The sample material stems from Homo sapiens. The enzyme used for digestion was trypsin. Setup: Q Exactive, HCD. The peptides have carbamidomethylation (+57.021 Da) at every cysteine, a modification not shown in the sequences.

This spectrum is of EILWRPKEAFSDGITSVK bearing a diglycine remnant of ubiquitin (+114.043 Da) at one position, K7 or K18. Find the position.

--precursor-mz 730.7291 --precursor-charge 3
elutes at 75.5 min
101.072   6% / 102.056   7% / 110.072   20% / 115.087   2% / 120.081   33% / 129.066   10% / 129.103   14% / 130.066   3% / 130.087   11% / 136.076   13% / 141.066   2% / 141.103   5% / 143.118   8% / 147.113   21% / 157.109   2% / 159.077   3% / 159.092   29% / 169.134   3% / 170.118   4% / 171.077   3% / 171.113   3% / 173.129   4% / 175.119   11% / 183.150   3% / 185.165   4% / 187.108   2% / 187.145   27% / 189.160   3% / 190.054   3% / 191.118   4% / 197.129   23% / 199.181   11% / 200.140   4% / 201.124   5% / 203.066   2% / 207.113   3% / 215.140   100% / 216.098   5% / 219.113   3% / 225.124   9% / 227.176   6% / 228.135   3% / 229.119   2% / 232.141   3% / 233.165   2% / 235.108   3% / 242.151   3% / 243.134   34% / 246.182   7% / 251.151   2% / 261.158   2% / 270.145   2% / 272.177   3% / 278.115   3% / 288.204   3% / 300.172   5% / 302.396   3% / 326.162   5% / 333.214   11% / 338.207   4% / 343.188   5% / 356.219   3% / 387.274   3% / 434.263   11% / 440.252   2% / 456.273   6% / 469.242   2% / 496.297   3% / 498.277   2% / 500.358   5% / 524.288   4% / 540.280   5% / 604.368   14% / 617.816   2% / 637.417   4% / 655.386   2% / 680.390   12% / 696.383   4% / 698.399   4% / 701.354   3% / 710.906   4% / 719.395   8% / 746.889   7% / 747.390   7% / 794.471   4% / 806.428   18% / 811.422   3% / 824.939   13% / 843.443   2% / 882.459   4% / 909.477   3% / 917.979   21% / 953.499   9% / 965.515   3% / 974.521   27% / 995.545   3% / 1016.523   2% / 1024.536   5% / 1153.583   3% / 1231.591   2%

The modification lies on K7, hence EILWRPK[GG]EAFSDGITSVK. The signal assigned to y1 at 147.113, y6 at 604.368 and y8 at 806.428 is compatible with K7 and not with K18.

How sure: probable
Annotation:
a1 102.056
imm. F 120.081
y1-H2O 129.103
y1-NH3 130.087
internal-GI-CO 143.118
y1 147.113
imm. W 159.092
internal-GI 171.113
internal-SV 187.108
internal-AF-CO 191.118
internal-IL-CO 199.181
internal-SD 203.066
internal-FS-CO 207.113
a2 215.140
internal-AF 219.113
b2-H2O 225.124
internal-IL 227.176
internal-FS 235.108
b2 243.134
y2 246.182
internal-LW-CO 272.177
internal-LW 300.172
y3 333.214
b3-H2O 338.207
internal-WR 343.188
b3 356.219
y4 434.263
internal-LWR 456.273
internal-PK[GG]E 469.242
internal-RPK[GG] 496.297
b4-H2O 524.288
internal-PK[GG]EA 540.280
y6 604.368
b5-H2O 680.390
b5 698.399
y7 719.395
y13^2+ 746.889
y13^2+ isotope 747.390
y8 806.428
y14^2+ 824.939
y15^2+ 917.979
y9 953.499
y16-H2O^2+ 965.515
y16^2+ 974.521
y10 1024.536
y11 1153.583